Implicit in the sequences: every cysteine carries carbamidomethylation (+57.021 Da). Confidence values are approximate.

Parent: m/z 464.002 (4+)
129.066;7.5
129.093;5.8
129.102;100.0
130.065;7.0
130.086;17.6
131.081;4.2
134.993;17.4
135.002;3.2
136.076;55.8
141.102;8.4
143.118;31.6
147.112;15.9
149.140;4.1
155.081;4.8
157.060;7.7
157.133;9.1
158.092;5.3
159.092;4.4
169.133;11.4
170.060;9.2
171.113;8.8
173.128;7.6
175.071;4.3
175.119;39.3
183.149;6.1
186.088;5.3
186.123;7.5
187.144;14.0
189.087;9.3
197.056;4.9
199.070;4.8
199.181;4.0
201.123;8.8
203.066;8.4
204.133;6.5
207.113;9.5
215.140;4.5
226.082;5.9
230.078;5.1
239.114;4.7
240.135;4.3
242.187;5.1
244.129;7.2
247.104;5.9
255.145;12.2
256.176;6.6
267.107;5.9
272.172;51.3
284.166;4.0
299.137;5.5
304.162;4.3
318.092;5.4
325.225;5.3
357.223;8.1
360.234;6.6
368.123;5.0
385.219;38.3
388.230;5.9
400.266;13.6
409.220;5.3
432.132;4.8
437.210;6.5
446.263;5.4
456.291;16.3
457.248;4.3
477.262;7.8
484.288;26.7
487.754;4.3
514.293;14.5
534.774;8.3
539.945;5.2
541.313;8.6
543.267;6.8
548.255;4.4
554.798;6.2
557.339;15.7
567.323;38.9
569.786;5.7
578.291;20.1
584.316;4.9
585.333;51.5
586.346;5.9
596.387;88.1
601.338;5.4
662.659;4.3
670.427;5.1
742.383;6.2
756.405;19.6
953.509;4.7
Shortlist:
  RVEVTISN[+0.9840]DNQPVKPR (confidence 95%)
Mods: deamidation on N8; Elemental formula: C78H133N25O27; Monoisotopic mass: 1851.9803 Da; Share of listed intensity explained: 42%; Backbone bonds with an ion: 11 of 15; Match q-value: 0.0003; Observed mass: 1851.979 Da
Fragment annotation: 158.092 y1-NH3; 175.119 y1; 255.145 y2-NH3; 256.176 b2; 272.172 y2; 284.166 b5-H2O++; 318.092 int. SN[+0.9840]D; 325.225 int. PVK; 357.223 a3; 385.219 b3; 400.266 y3; 456.291 a4; 477.262 y8++; 484.288 b4; 534.774 y9++; 557.339 a5; 567.323 b5-H2O; 578.291 y10++; 585.333 b5; 596.387 y5; 953.509 y8

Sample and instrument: enzyme=trypsin. The measurements used Q Exactive as the mass spectrometer and HCD for fragmentation.